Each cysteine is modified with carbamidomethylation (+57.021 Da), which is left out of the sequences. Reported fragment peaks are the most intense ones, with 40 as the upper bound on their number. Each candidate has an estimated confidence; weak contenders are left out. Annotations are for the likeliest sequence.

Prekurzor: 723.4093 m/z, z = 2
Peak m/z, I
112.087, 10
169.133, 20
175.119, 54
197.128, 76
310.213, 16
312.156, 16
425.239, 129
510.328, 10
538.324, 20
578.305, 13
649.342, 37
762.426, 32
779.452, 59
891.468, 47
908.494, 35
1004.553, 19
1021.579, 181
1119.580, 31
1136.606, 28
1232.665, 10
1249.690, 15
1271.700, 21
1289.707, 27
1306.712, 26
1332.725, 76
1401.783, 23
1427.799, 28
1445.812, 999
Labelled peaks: {"y1": 175.12, "y6": 779.45, "y7": 908.49, "y8": 1021.58, "y9": 1136.61, "y10": 1249.69, "y11": 1306.71, "b2": 197.13, "b3": 310.21, "b4": 425.24, "b5": 538.32, "b11": 1271.70, "y4-NH3": 578.31, "y5-NH3": 649.34, "y7-NH3": 891.47, "y8-NH3": 1004.55, "y9-NH3": 1119.58, "y10-NH3": 1232.67, "a2": 169.13, "a5": 510.33, "precursor": 1445.81, "imm R-NH3": 112.09}
Call: (+26.02)-LGLDIEIATYRR [85%]
Modifications: an acetaldehyde adduct on the N-terminus; Calculated monoisotopic mass: 1444.8038 Da; Error: +0.2 ppm; Residues the ladder does not order: I7-R11

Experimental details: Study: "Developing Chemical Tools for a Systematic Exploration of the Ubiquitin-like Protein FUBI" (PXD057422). The material is from Homo sapiens. Proteins were cut into peptides with trypsin. The instrument in this experiment was Orbitrap Exploris 480. The peak lists were processed by MaxQuant, which moves fragments of known charge to their 1+ m/z.